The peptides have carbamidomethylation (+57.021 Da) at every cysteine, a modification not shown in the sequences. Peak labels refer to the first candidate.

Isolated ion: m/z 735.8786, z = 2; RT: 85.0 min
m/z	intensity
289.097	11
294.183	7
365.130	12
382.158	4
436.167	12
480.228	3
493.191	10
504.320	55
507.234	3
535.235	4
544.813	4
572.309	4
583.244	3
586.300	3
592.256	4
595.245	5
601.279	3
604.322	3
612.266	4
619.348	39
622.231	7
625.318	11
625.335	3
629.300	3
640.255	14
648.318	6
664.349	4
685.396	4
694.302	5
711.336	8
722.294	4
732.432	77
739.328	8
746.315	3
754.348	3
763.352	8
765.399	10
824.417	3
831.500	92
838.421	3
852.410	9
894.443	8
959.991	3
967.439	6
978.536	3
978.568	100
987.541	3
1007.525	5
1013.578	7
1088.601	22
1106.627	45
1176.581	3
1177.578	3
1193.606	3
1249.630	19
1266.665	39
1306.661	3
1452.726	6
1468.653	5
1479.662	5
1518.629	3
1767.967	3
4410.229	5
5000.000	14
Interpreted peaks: 294.183 y2+ +FK, 504.320 y4+ +PI, 619.348 y5+ +D, 732.432 y6+ +L, 831.500 y7+ +V, 978.568 y8+ +F, 1106.627 y9+ +Q, 1266.665 y10+ +C, 365.130 b3+ +GFC, 493.191 b4+ +Q, 640.255 b5+ +F, 739.328 b6+ +V, 852.410 b7+ +L, 967.439 b8+ +D, 1177.578 b10+ +PI, 544.813 y9-H2O++, 1249.630 y10-NH3+, 625.318 y10-NH3++, 722.294 b6-NH3+, 612.266 a5+, 711.336 a6+, 824.417 a7+, 289.097 int. CQ, 436.167 int. FCQ, 535.235 int. CQFV
Peptide matches: {"GFCQFVLDPIFK": "almost certain, 99%"}
Modified residues: only the fixed ones
Chemical formula: C71H103N15O17S
Mass error: +3.4 ppm
Backbone bonds with an ion: 8 of 11
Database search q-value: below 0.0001
Order taken from the database: G1-F2, P9-I10, F11-K12

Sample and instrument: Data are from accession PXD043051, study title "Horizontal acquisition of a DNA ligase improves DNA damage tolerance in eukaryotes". The sample analysed here came from Adineta vaga. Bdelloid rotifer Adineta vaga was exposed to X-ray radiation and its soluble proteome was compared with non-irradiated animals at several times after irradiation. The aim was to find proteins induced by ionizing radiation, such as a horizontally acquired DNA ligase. The sample: material: whole animal soluble protein extract. Digest: trypsin. For these measurements the instrument was timsTOF Pro.